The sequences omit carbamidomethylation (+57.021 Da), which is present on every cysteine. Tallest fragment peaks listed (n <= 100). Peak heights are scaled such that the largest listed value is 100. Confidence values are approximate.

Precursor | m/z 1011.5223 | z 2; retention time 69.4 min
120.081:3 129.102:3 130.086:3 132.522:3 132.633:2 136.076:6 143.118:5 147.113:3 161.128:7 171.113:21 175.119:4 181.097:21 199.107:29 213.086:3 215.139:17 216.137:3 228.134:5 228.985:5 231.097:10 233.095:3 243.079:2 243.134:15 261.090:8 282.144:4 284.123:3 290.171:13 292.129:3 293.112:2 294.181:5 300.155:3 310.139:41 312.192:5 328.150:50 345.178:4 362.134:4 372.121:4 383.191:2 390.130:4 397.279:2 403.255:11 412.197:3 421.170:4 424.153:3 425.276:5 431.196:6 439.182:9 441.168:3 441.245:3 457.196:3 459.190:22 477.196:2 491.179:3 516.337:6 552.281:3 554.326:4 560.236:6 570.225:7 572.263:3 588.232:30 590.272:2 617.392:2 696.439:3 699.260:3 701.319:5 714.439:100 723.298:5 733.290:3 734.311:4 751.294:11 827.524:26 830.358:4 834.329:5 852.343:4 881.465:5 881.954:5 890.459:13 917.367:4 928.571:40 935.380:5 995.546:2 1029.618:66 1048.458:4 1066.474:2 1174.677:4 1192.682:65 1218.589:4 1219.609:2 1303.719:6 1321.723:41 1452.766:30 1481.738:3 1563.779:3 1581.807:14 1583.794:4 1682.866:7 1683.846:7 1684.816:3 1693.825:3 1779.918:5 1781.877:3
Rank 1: LEPTEMEYTTLPTLIE[Methyl]K
Probability: 70%
Next best: LEPTEMEYTTLPTLIEK[Methyl] (15%)
Too few site-determining ions to place the modification firmly.
Neutral mass: 2021.030 Da
Ion assignments under the best match: 147.113 [y(1) +K], 290.171 [y(2) +E[Methyl]], 403.255 [y(3) +I], 516.337 [y(4) +L], 617.392 [y(5) +T], 714.439 [y(6) +P], 827.524 [y(7) +L], 928.571 [y(8) +T], 1029.618 [y(9) +T], 1192.682 [y(10) +Y], 1321.723 [y(11) +E], 1452.766 [y(12) +M], 1581.807 [y(13) +E], 1682.866 [y(14) +T], 1779.918 [y(15) +P], 890.459 [y(15) 2+], 243.134 [b(2) +LE], 701.319 [b(6)], 830.358 [b(7) +E], 129.102 [y(1)-H2O], 130.086 [y(1)-NH3], 1174.677 [y(10)-H2O], 1303.719 [y(11)-H2O], 215.139 [a(2)], 312.192 [a(3)], 171.113 [PT-CO internal], 181.097 [PT-H2O internal], 199.107 [PT internal], 213.086 [TE-H2O internal], 231.097 [TE internal], 233.095 [EM-CO internal], 243.079 [EM-H2O internal], 261.090 [EM internal], 293.112 [EY internal], 310.139 [EPT-H2O internal], 328.150 [EPT internal], 372.121 [EME-H2O internal], 390.130 [EME internal], 424.153 [MEY internal], 425.276 [LPTL internal], 457.196 [EPTE internal], 459.190 [PTEM internal], 491.179 [TEME internal], 588.232 [PTEME internal], 751.294 [PTEMEY internal], 136.076 [immonium Y]

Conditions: Recorded for this sample: organism: Metallosphaera javensis and Candidatus Micrarchaeota ARM-1; material: whole cells; treatment: co-culture with symbiont ARM-1. The enzyme used for digestion was trypsin. Fragmentation: HCD; instrument: Orbitrap Exploris 480.